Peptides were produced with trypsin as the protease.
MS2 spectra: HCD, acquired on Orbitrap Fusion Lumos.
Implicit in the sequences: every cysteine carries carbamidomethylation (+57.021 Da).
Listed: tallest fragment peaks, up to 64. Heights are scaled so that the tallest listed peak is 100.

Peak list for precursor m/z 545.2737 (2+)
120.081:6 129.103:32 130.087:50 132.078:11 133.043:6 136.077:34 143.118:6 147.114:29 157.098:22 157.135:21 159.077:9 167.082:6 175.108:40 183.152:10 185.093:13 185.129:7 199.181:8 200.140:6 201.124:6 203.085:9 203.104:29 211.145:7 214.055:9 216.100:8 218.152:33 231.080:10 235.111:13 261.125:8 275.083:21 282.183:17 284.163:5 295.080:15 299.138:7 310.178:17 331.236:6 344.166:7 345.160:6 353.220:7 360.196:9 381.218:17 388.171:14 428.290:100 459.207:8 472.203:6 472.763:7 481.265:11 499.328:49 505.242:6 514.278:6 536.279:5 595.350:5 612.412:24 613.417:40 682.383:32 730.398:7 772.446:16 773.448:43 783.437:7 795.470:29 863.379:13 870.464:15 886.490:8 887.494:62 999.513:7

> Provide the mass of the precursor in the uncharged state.
1088.533 Da, calculated as (m/z − 1.00728) × 2.

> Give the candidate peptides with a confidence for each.
- M(+15.99)M(+15.99)LSTIAYK [0.99]

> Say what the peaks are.
130.087: y1-NH3; 136.077: immonium Y; 129.103: y1-H2O; 682.383: y6; 795.470: y7; 147.114: y1; 310.178: y2; 381.218: y3; 295.080: b2; 231.080: b2-CH4SO; 344.166: b3-CH4SO; 595.350: y5

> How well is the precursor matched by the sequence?
m/z calculated: 545.2696. Resulting error: +7.6 ppm.

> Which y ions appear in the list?
y1, y2, y3, y5, y6 and y7.

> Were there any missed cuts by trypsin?
None.